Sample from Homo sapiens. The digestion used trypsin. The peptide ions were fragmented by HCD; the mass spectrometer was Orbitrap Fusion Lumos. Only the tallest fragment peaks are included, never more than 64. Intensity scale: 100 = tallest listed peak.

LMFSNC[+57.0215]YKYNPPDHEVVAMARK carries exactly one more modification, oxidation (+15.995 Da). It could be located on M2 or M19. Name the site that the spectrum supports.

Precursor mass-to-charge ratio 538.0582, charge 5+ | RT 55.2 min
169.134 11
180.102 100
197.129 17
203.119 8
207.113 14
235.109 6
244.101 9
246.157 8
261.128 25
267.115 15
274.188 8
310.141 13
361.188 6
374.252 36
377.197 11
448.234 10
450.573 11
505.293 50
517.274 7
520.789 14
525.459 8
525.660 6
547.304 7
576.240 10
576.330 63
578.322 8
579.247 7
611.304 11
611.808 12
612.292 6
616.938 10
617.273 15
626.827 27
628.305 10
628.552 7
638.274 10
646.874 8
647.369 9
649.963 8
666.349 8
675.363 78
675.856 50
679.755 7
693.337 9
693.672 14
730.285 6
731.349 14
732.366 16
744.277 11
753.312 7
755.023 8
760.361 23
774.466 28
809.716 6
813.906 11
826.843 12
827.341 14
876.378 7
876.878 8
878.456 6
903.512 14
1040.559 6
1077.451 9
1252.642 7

The ions y_4 at 505.293, y_5 at 576.330 and y_12 2+ at 675.363 fit M2 and not M19. M2 bears the modification, and the peptide is LM[+15.9949]FSNC[+57.0215]YKYNPPDHEVVAMARK.

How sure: 99%
Fragment ions: y_3 374.252, y_4 505.293, y_5 576.330, y_7 774.466, y_8 903.512, y_9 1040.559, y_9 2+ 520.789, y_11 1252.642, y_11 2+ 626.827, y_12 2+ 675.363, y_12 3+ 450.573, y_14 2+ 813.906, y_17 3+ 693.337, y_18 3+ 731.349, y_19 3+ 760.361, b_2 261.128, b_15 3+ 638.274, y_12-H2O 2+ 666.349, b_2-CH4SO 197.129, int(FS-CO) 207.113, int(FS) 235.109, int(PPD) 310.141, int(PPDHE) 576.240, y_17 3+ M+1 693.672